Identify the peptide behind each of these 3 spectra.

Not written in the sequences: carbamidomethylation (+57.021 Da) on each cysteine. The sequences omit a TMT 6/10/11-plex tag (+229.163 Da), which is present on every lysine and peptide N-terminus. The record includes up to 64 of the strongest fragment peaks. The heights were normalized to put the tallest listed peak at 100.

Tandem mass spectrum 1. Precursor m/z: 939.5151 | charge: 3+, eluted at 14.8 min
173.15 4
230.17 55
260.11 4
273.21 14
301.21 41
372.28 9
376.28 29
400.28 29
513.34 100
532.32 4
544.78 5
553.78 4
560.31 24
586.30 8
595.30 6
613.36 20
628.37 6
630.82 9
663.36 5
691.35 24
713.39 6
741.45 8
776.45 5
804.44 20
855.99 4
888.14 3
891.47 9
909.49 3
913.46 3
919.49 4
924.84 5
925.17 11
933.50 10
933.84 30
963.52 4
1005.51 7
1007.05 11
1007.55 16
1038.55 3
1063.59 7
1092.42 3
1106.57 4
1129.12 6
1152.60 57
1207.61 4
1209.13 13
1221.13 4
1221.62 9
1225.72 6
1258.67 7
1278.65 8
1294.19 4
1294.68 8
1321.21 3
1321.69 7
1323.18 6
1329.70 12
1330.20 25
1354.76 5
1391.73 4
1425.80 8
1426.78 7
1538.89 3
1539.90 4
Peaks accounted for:
376.28 → y1
513.34 → y2
628.37 → y3
741.45 → y4
1225.72 → y8
613.36 → y8++
1354.76 → y9
1425.80 → y10
713.39 → y10++
1538.89 → y11
855.99 → y13++
963.52 → y15++
1007.05 → y16++
1063.59 → y17++
1129.12 → y18++
1209.13 → y19++
1258.67 → y20++
301.21 → b1
400.28 → b2
560.31 → b3
691.35 → b4
804.44 → b5
891.47 → b6
1005.51 → b7
1106.57 → b8
1207.61 → b9
1278.65 → b10
1391.73 → b11
1038.55 → b17++
1152.60 → b19++
1221.13 → b20++
273.21 → a1
372.28 → a2
532.32 → a3
776.45 → a5
933.50 → parent-H2O+++
933.84 → parent-NH3+++
260.11 → int VC
230.17 → cleaved tag
1007.55 → y16++ isotope
1221.62 → b20++ isotope
1539.90 → y11 isotope
Best match: AVCMLSNTTAIAEAWARLDHK, 99%
Mass error: +12.6 ppm

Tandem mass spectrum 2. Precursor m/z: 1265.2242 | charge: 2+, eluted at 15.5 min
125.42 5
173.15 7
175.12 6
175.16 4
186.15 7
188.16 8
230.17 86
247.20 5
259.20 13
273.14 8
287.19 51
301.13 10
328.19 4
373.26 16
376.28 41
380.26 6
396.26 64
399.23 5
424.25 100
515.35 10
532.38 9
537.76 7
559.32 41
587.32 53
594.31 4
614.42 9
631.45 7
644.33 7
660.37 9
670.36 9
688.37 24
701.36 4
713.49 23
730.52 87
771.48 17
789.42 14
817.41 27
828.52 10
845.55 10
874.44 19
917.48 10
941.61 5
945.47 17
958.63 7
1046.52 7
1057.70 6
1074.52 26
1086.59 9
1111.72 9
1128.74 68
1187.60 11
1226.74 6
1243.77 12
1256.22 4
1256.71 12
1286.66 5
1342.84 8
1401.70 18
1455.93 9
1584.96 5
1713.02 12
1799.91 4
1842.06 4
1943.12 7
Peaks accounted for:
376.28 → y1
532.38 → y2
631.45 → y3
730.52 → y4
845.55 → y5
958.63 → y6
1057.70 → y7
1128.74 → y8
1243.77 → y9
1342.84 → y10
1455.93 → y11
1584.96 → y12
1713.02 → y14
1842.06 → y15
1943.12 → y16
287.19 → b1
424.25 → b2
587.32 → b3
688.37 → b4
817.41 → b5
874.44 → b6
945.47 → b7
1074.52 → b8
1187.60 → b9
594.31 → b9++
1286.66 → b10
1401.70 → b11
701.36 → b11++
1799.91 → b15
515.35 → y2-NH3
614.42 → y3-NH3
713.49 → y4-NH3
828.52 → y5-NH3
941.61 → y6-NH3
1111.72 → y8-NH3
1226.74 → y9-NH3
670.36 → b4-H2O
259.20 → a1
396.26 → a2
559.32 → a3
660.37 → a4
789.42 → a5
917.48 → a7
1046.52 → a8
1256.22 → parent-H2O++
1256.71 → parent-NH3++
273.14 → int HY-CO
301.13 → int HY
328.19 → int LVD
399.23 → int LVDA
230.17 → cleaved tag
Best match: GHYTEGAELVDAVLDVVRK, 99%
Mass error: +13.2 ppm

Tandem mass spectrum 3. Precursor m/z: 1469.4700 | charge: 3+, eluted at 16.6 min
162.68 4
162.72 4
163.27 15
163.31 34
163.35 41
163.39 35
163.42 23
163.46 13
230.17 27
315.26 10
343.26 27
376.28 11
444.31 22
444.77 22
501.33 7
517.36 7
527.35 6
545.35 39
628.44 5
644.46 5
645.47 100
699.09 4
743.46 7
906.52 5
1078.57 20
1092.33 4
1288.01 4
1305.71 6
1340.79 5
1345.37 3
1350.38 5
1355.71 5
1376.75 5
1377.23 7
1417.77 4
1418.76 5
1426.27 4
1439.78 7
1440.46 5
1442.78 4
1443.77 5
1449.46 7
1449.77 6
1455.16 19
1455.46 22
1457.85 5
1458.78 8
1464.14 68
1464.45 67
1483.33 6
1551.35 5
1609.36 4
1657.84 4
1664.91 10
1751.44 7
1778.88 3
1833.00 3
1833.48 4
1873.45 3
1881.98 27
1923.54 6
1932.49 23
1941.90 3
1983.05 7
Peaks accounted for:
376.28 → y1
645.47 → y3
1340.79 → y10
1376.75 → y23++
1426.27 → y24++
1551.35 → y26++
1664.91 → y28++
1288.01 → y33+++
343.26 → b1
444.31 → b2
545.35 → b3
743.46 → b5
906.52 → b6
1078.57 → b8
1305.71 → b10
1442.78 → b11
628.44 → y3-NH3
1417.77 → y24-NH3++
527.35 → b3-H2O
315.26 → a1
517.36 → a3
230.17 → cleaved tag
Best match: LTTPTYGDLNHLVSATMSGVTTCLRFPGQLNADLRK, 90%
Mass error: +13.4 ppm

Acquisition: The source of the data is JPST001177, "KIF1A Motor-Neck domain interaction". Organism(s): Sus scrofa. The study examines the interaction between the motor domain and the neck domain of the kinesin KIF1A. Protein painting combined with TMT stable isotope labelling is used to quantify which regions are shielded from the paint at the domain interface. Protein painting of KIF1A motor-neck constructs, tryptic digestion, TMT labelling, LC-MS/MS on an LTQ Orbitrap Velos. Digestion: trypsin. Spectra were acquired by HCD fragmentation; the instrument was LTQ Orbitrap Velos.